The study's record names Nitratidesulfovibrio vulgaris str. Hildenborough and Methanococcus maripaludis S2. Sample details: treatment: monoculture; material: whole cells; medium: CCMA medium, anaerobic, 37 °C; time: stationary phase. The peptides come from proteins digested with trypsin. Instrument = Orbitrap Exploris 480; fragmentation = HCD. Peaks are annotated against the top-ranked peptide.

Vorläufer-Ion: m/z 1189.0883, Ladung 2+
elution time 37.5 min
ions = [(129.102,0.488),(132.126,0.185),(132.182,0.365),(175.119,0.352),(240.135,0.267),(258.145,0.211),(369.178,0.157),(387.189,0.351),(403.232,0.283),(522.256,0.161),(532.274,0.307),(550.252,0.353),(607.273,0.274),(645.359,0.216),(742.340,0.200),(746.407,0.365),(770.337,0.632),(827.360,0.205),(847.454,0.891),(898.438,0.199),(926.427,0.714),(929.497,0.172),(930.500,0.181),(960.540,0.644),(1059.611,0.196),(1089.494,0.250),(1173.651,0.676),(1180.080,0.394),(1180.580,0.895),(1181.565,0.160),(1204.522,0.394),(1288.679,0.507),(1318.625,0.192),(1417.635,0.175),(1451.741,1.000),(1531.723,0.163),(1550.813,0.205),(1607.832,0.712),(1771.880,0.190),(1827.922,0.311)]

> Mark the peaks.
175.119: y(1) +R
403.232: y(3) +VE
532.274: y(4) +E
645.359: y(5) +L
746.407: y(6) +T
847.454: y(7) +T
960.540: y(8) +I
1059.611: y(9) +V
1173.651: y(10) +N
1288.679: y(11) +D
1451.741: y(12) +Y
1550.813: y(13) +V
1607.832: y(14) +G
1827.922: y(16) +GY
258.145: b(2) +KE
387.189: b(3) +E
550.252: b(4) +Y
607.273: b(5) +G
770.337: b(6) +Y
827.360: b(7) +G
926.427: b(8) +V
1089.494: b(9) +Y
1204.522: b(10) +D
1417.635: b(12) +NV
240.135: b(2)-H2O
369.178: b(3)-H2O
522.256: a(4)
742.340: a(6)
898.438: a(8)
1180.080: precursor-H2O²⁺
1180.580: precursor-NH3²⁺

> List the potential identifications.
KEEYGYGVYDNVITTLEVER (99%)

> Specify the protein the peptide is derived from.
H(2)/formate:CoB-CoM heterodisulfide,ferredoxin reductase subunit A (hdrA, Q6LWL2, Methanococcus maripaludis), residues 338 to 357.

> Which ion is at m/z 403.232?
The annotation at m/z 403.232 is y(3), which stands for the last 3 residues (VER), charge 1+.

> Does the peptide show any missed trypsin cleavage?
1, after K1.

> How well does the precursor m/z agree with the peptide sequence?
The computed m/z is 1189.0815; the error is therefore +5.7 ppm.